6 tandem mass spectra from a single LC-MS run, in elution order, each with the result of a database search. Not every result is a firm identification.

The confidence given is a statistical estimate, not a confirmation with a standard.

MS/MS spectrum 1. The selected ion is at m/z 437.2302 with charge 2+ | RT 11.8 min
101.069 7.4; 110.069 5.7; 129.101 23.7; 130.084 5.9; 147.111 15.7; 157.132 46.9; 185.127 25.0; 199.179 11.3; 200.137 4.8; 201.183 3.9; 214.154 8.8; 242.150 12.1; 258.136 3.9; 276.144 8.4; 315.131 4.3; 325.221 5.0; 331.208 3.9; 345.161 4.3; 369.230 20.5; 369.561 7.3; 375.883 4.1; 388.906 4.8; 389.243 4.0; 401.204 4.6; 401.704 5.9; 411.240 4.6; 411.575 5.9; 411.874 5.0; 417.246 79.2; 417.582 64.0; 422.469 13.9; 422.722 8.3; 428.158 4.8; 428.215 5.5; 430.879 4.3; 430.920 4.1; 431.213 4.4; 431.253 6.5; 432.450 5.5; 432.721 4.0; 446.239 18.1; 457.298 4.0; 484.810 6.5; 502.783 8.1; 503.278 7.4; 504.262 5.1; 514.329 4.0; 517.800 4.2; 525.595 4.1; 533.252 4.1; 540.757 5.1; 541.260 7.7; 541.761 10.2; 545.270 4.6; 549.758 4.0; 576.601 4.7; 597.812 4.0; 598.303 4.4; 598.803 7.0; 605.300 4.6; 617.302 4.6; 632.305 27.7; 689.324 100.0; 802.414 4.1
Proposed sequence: unknown
Precursor neutral mass: 872.446 Da

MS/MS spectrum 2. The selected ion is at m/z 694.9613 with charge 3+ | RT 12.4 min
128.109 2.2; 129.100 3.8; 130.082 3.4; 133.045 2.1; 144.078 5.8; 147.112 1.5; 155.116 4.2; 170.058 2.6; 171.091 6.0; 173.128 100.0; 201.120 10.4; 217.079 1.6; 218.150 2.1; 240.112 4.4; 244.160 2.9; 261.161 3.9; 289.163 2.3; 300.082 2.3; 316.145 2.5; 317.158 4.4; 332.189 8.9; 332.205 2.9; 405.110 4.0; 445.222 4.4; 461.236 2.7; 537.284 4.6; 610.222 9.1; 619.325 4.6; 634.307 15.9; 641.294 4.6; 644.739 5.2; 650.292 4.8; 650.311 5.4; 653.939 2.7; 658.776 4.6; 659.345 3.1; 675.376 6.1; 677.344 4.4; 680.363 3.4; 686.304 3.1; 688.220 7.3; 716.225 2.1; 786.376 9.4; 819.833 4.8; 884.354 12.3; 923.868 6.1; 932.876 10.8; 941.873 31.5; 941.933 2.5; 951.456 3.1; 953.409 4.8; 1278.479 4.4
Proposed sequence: SLDEC[Carbamidomethyl]C[Carbamidomethyl]HSE[Methyl]SSTAC[Carbamidomethyl]LNAK
Confidence in the match: doubtful, 35%
Precursor neutral mass: 2081.862 Da
Labelled peaks: a2 173.128; y16^2+ 941.873; y15^2+ 884.354; y16-H2O^2+ 932.876; b2 201.120; b10^2+ 610.222; y3 332.189; b11-H2O^2+ 644.739; y14^2+ 819.833; y9 951.456; b3 316.145; y2 218.150; y1 147.112

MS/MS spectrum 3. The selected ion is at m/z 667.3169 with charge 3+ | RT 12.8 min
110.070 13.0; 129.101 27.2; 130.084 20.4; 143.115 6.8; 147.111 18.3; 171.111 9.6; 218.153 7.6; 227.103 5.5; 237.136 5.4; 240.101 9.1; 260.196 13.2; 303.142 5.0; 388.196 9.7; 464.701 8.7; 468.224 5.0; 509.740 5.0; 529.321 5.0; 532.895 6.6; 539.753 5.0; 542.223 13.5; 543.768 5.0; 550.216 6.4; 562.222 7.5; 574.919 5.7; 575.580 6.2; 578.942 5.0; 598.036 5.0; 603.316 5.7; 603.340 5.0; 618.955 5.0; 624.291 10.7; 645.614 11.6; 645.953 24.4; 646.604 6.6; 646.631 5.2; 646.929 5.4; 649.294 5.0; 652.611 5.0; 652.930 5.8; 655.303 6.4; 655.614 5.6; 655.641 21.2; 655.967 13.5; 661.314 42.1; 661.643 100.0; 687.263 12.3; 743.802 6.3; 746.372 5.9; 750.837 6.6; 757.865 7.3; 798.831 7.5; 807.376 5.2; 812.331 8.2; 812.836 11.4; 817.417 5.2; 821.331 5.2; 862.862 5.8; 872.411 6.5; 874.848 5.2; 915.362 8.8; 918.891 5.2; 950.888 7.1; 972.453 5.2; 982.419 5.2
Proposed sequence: QQTQHAVEGDC[Carbamidomethyl]DIHVLK plus a sodium ion in place of a proton (+21.982 Da), site not determined
Confidence in the match: tentative, 40%
Precursor neutral mass: 1998.929 Da
Labelled peaks: prec-NH3^3+ 661.643; prec-H2O^3+ 661.314; y1-H2O 129.101; y1-NH3 130.084; y1 147.111; y2 260.196; immonium H 110.070; b12-H2O^2+ 687.263; b14-NH3^2+ 812.836; b7-H2O^2+ 388.196; internal AV 171.111; b2-NH3 240.101; b14-H2O^2+ 812.331; y13^2+ 757.865; y15^2+ 872.411; b10-NH3^2+ 550.216; b13-H2O^2+ 743.802; internal HV 237.136; b14^2+ 821.331; b16-NH3^2+ 918.891; b5-H2O^2+ 303.142; b4-H2O 468.224; y9^2+ 539.753

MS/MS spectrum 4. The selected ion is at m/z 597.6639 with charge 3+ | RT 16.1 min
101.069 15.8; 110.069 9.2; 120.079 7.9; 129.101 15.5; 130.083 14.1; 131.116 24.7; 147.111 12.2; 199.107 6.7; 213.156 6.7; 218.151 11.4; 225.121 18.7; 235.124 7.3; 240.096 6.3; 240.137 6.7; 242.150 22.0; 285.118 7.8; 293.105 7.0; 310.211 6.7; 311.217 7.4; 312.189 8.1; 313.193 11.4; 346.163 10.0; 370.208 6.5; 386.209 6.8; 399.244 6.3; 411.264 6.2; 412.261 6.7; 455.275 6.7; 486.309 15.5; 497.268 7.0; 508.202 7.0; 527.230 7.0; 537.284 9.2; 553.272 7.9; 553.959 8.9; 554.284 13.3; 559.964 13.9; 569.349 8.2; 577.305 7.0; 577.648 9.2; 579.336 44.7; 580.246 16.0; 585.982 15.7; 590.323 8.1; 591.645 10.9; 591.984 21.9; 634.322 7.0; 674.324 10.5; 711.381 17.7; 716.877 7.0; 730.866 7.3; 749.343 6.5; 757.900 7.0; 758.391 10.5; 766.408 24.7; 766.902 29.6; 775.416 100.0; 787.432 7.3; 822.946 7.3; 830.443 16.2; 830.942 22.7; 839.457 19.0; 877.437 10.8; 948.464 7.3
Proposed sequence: LQQLEDKLNNELLAK and a sodium ion in place of a proton (+21.982 Da), position not fixed by the fragments
Confidence in the match: fairly confident, 90%
Protein match: Alpha-1-antiproteinase (SERPINA1, P34955)
Precursor neutral mass: 1789.970 Da
Labelled peaks: y13^2+ 775.416; y10^2+ 579.336; y13-NH3^2+ 766.902; y13-H2O^2+ 766.408; y14-NH3^2+ 830.942; b2 242.150; prec-NH3^3+ 591.984; y14^2+ 839.457; b2-NH3 225.121; y12^2+ 711.381; y14-H2O^2+ 830.443; y1-H2O 129.101; y14^3+ 559.964; y1 147.111; y2 218.151; prec-H2O^3+ 591.645; b7 877.437; b11^2+ 674.324; b12^2+ 730.866; b14^2+ 822.946; internal QLE[Cation:Na]D 508.202; b5 634.322; b3 370.208; b6 749.343

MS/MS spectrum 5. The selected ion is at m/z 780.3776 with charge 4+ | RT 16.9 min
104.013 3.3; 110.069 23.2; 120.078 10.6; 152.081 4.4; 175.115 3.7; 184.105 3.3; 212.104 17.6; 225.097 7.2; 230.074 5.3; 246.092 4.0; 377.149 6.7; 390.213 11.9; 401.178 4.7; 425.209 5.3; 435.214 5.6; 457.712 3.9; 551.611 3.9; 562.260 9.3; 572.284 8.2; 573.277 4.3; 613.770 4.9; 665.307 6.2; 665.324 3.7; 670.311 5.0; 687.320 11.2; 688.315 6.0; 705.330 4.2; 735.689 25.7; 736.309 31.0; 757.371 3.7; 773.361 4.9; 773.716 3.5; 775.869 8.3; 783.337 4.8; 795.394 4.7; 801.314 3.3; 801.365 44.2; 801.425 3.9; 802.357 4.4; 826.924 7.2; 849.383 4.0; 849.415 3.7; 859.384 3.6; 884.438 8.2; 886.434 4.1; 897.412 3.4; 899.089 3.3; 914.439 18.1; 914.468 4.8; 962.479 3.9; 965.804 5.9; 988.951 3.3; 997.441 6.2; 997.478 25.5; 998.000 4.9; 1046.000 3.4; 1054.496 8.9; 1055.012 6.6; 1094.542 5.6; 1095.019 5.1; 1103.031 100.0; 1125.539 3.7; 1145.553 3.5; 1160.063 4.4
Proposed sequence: HSTVFDNLPNPEDRKNYELLC[Propionamide]GDNTR
Confidence in the match: fairly confident, 90%
Share of listed intensity explained: 75%
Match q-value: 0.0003
Protein match: Serotransferrin (TF, Q29443)
Precursor neutral mass: 3117.481 Da
Residues the ladder does not order: H1-S2, T3-V4, P11-E12, R14-E18, G22-D23, N24-R26
Labelled peaks: y18^2+ 1103.031; b7 801.365; y6 736.309; y18^3+ 735.689; y16^2+ 997.478; immonium H 110.069; b8 914.439; internal PN 212.104; y3 390.213; b6 687.320; immonium F 120.078; y5 562.260; y17^2+ 1054.496; prec-H2O^4+ 775.869; b5 572.284; y14^2+ 884.438; b2 225.097; y13^2+ 826.924; internal FDN 377.149; b4 425.209; a7 773.361; b7-H2O 783.337; b7^2+ 401.178; y7 849.383; y13^3+ 551.611; y8 962.479; y16^3+ 665.324; b19^3+ 757.371; b10 1125.539; y17-NH3^2+ 1046.000; b8-NH3 897.412; y16-NH3^2+ 988.951

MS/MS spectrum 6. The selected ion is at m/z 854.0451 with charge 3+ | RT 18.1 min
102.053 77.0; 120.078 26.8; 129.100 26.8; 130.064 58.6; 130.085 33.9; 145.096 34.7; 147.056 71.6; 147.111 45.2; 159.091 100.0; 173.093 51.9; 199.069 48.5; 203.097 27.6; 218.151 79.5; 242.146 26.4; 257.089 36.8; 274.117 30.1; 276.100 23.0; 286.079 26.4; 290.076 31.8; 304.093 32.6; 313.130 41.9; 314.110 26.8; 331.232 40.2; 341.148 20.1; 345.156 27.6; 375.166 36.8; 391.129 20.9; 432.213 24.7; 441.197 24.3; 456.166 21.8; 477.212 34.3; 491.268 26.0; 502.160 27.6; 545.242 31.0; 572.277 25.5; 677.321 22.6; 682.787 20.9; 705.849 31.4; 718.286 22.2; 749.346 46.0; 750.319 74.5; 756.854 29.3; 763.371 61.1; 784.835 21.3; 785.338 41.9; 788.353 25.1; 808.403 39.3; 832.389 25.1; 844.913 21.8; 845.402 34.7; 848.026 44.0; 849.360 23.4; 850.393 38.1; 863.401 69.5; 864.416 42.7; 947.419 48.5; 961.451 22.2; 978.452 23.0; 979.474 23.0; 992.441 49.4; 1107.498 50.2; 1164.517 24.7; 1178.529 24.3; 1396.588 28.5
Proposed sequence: WSGFSGGAIEC[Carbamidomethyl]ETAENTEE[Methyl]C[Carbamidomethyl]IAK
Confidence in the match: doubtful, 35%
Other possibilities: WSGFSGGAIEC[Carbamidomethyl]ETAENTE[Methyl]EC[Carbamidomethyl]IAK - doubtful, 35%; WSGFSGGAIEC[Carbamidomethyl]ETAE[Methyl]NTEEC[Carbamidomethyl]IAK - doubtful, 10%
The site of the modification is ambiguous.
Protein match: Serotransferrin (TF, Q29443)
Precursor neutral mass: 2559.113 Da
Labelled peaks for the leading candidate: immonium W 159.091; y2 218.151; immonium E 102.053; b8 750.319; b9 863.401; y6 763.371; internal TA 173.093; y9 1107.498; b10 992.441; y1 147.111; prec-H2O^3+ 848.026; y7 864.416; b3-H2O 313.130; y3 331.232; internal TA-CO 145.096; b9-H2O 845.402; y1-NH3 130.085; internal E[Methyl]C[Carbamidomethyl] 304.093; y9-H2O^2+ 545.242; b2 274.117; internal C[Carbamidomethyl]IA 345.156; immonium F 120.078; y1-H2O 129.100; y4 491.268; y10 1178.529; y14^2+ 849.360; internal E[Methyl]C[Carbamidomethyl]-CO 276.100; y8 978.452; y13^2+ 784.835; internal C[Carbamidomethyl]ET 391.129

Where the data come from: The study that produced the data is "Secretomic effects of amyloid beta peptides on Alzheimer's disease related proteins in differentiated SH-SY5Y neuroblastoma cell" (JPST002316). Sampled organism(s): Homo sapiens. Conditions of this sample: strain: SH-SY5Y; material: culture medium (secretome); differentiation: retinoic acid and BDNF; dose: 100 µg/mL; medium: DMEM with 10% FBS; method: nanoLC ZenoTOF 7600 DDA. The proteins had been digested by trypsin. Ions fragmented via HCD.